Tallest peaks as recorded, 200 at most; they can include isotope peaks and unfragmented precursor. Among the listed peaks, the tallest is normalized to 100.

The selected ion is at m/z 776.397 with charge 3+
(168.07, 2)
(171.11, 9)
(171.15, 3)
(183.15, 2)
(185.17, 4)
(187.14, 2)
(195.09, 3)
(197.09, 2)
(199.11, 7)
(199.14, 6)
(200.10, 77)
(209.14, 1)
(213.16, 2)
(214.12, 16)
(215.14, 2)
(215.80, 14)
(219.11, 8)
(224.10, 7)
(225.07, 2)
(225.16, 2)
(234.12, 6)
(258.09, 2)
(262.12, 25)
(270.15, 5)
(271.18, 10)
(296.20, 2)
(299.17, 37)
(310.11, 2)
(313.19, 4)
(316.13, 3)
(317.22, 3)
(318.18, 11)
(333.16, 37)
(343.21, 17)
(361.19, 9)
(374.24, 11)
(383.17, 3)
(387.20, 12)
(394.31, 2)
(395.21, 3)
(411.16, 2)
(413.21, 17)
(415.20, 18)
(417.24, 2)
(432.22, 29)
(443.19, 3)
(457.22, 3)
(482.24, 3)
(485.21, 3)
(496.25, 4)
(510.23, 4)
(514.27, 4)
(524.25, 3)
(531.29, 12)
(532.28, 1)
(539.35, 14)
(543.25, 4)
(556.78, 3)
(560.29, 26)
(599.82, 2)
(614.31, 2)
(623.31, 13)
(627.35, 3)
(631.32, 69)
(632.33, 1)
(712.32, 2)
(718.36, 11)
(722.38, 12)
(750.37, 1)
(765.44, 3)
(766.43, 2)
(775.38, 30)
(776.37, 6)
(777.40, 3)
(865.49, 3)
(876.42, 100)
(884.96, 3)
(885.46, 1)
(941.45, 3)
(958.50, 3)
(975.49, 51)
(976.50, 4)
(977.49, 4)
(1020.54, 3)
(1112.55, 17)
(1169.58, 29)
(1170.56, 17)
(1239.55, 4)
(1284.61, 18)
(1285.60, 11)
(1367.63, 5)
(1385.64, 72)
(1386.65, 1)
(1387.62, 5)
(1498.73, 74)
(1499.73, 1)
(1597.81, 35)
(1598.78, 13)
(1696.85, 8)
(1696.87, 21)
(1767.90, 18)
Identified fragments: y3 +GIK (317.22) | y4 +G (374.24) | y7 +SPC(cam) (718.36) | y9 +TG (876.42) | y10 +V (975.49) | y11 +H (1112.55) | y11++ (556.78) | y12 +G (1169.58) | y13 +D (1284.61) | y14 +T (1385.64) | y15 +I (1498.73) | y16 +V (1597.81) | y18 +AV (1767.90) | b2 +(carb)-GV (200.10) | b3 +V (299.17) | b4 +N (413.21) | b5 +F (560.29) | b6 +A (631.32) | b17 (1696.87) | b19++ +PC(cam) (977.49) | y6-NH3 (614.31) | y14-H2O (1367.63) | b4-H2O (395.21) | b5-NH3 (543.25) | a3 (271.18) | a5 (532.28) | int AV (171.11) | int VV-CO (171.15) | int VI-CO (185.17) | int IT-CO (187.14) | int GH (195.09) | int VV (199.14) | int VI (213.16) | int VN (214.12) | int IT (215.14) | int FA (219.11) | int NF-CO (234.12) | int PC(cam) (258.09) | int NF (262.12) | int DGH (310.11) | int VVN (313.19) | int FAV (318.18) | int NFA (333.16) | int VNF (361.19) | int VNFA (432.22) | int PC(cam)GGI (485.21) | b6 isotope (632.33) | y10 isotope (976.50) | y14 isotope (1386.65) | y15 isotope (1499.73)
Putative peptide: (carb)-GVVNFAVVITDGHVTGSPC(cam)GGIK - likely, 80%; anything else - unlikely, 20%
Precursor neutral mass: 2326.169 Da

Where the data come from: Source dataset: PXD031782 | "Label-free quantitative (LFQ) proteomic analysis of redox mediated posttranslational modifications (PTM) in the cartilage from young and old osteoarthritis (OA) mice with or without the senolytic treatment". Sample organism: Mus musculus. Sample details: strain: C57BL/6; material: knee joint cartilage; health: osteoarthritis (anterior cruciate ligament transection). The sample was digested using trypsin. Instrument for these spectra: Q Exactive HF.